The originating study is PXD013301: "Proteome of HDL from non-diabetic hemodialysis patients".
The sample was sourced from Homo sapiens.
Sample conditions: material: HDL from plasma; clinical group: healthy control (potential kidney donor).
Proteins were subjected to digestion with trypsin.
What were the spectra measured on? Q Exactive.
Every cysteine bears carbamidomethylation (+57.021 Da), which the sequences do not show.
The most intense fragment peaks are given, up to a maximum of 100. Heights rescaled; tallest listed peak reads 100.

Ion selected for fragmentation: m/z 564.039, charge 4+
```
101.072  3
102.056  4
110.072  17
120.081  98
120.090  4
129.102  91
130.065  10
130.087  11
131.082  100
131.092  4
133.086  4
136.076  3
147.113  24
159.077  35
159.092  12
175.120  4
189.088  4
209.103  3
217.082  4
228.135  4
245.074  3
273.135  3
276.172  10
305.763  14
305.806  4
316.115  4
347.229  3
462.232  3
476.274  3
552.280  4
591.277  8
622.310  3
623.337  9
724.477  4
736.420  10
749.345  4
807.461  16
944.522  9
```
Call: SAFKADEFLNWHALFESIK (99%)
Intensity explained: 87%
Backbone bonds with an ion: 9 of 18
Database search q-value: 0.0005
Ion assignments:
102.056: immonium E
110.072: immonium H
120.081: immonium F
129.102: y1-H2O
130.087: y1-NH3
131.082: a2
147.113: y1
159.077: b2
159.092: immonium W
189.088: internal ES-CO
209.103: internal HA
217.082: internal ES
228.135: internal LN
276.172: internal FK
316.115: internal ADE
347.229: y3
462.232: internal FKAD
476.274: y4
623.337: y5
736.420: y6
749.345: b7
807.461: y7
944.522: y8